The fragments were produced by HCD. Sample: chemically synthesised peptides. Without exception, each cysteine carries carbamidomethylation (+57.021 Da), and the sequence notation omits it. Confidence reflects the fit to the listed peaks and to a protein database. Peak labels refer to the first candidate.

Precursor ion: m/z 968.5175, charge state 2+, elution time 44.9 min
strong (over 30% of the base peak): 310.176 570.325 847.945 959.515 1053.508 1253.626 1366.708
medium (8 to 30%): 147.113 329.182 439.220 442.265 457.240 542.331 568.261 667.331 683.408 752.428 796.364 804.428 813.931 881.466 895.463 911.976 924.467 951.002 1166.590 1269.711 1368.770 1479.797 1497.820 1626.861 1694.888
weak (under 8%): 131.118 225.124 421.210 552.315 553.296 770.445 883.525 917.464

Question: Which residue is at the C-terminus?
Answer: K, that is, lysine.

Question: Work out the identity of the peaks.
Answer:
| m/z | ion |
|---|---|
| 847.945 | y(14)²⁺ |
| 1253.626 | y(10) |
| 310.176 | y(2) |
| 959.515 | precursor-H2O²⁺ |
| 1366.708 | y(11) |
| 1053.508 | y(8) |
| 570.325 | b(5) |
| 1626.861 | b(14) |
| 1166.590 | y(9) |
| 439.220 | y(3) |
| 683.408 | b(6) |
| 568.261 | y(4) |
| 924.467 | y(7) |
| 1694.888 | y(14) |
| 1479.797 | y(12) |
| 329.182 | b(3) |
| 813.931 | b(14)²⁺ |
| 457.240 | b(4) |
| 1497.820 | b(13) |
| 911.976 | y(15)²⁺ |
| 804.428 | y(13)²⁺ |
| 1368.770 | b(12) |
| 667.331 | y(5) |
| 147.113 | y(1) |
| 895.463 | b(15)²⁺ |
| 1269.711 | b(11) |
| 752.428 | b(7)-H2O |
| 442.265 | internal SQLL |
| 542.331 | a(5) |
| 225.124 | b(2)-NH3 |
| 553.296 | b(5)-NH3 |
| 883.525 | b(8) |
| 770.445 | b(7) |
| 552.315 | b(5)-H2O |
| 421.210 | y(3)-H2O |

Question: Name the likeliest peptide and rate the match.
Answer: LQSQLLSIEKEVEEYK
Match confidence: 0.99